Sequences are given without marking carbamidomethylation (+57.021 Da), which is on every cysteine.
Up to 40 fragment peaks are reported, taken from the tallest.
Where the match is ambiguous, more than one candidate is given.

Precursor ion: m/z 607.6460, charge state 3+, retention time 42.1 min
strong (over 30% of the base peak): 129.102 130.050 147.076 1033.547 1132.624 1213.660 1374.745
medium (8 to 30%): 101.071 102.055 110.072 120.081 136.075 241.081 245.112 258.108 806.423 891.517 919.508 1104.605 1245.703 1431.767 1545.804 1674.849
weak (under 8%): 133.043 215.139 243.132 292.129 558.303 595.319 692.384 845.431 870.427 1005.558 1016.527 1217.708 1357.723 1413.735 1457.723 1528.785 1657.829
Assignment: VRLGEHNINVLEGNEQ - 99%
Chemical formula: C76H125N25O27
Monoisotopic mass: 1819.9177 Da
Precursor mass error: -0.8 ppm
Explained intensity: 74%
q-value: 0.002
Ion assignments: Q immonium = 101.071; E immonium = 102.055; H immonium = 110.072; b2-NH3++ = 120.081; y1-NH3 = 130.050; y1 = 147.076; internal-LE-CO = 215.139; internal-LE = 243.132; y2-H2O = 258.108; b10-NH3++ = 558.303; b6 = 692.384; b7 = 806.423; a8 = 891.517; b8 = 919.508; a9 = 1005.558; b9-NH3 = 1016.527; b9 = 1033.547; b10 = 1132.624; a11 = 1217.708; b11 = 1245.703; b12-NH3 = 1357.723; b12 = 1374.745; b13 = 1431.767; b14-NH3 = 1528.785; b14 = 1545.804; b15-NH3 = 1657.829; b15 = 1674.849

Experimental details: The sample originates from Mus musculus. Sample preparation did not include digestion with a protease. Analysis was carried out on Q Exactive.